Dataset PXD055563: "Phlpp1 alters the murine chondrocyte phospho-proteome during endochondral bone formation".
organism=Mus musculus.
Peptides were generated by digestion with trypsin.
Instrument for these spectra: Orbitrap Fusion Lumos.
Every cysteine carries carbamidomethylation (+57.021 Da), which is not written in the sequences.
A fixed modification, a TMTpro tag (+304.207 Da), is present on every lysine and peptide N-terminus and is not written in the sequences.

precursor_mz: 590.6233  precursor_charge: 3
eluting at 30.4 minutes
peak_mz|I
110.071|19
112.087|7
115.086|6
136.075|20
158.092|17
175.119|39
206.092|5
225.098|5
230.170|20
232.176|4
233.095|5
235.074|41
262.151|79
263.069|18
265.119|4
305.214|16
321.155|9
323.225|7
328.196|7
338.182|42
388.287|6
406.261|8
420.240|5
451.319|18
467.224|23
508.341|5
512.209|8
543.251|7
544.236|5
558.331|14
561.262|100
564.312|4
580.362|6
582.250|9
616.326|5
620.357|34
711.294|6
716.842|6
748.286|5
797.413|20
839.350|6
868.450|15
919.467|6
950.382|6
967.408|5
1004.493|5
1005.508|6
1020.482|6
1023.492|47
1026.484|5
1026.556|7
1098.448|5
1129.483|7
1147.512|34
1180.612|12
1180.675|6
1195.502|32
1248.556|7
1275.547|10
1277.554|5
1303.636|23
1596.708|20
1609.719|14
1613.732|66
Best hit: NRPMQQEDEYR, probability 0.99
Molecular formula: C67[13C]7H117N21[15N]2O25S
Theoretical neutral mass: 1768.8487 Da
Error: -0.4 ppm
Intensity explained: 29%
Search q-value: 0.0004
Source protein: Autophagy-related protein 2 homolog B (Atg2b, Q80XK6)
Residues: 355-365
Species: Mus musculus
Observed mass: 1768.848 Da
Explained peaks: immonium R-NH3 at 112.087 | immonium Y at 136.075 | y1-NH3 at 158.092 | y1 at 175.119 | cleaved tag at 305.214 | y2-NH3 at 321.155 | b3-NH3++ at 328.196 | y2 at 338.182 | y3 at 467.224 | b2-NH3 at 558.331 | y4 at 582.250 | y5 at 711.294 | b9++ at 716.842 | y6 at 839.350 | y7-NH3 at 950.382 | y7 at 967.408 | y8 at 1098.448 | y9 at 1195.502 | b8 at 1303.636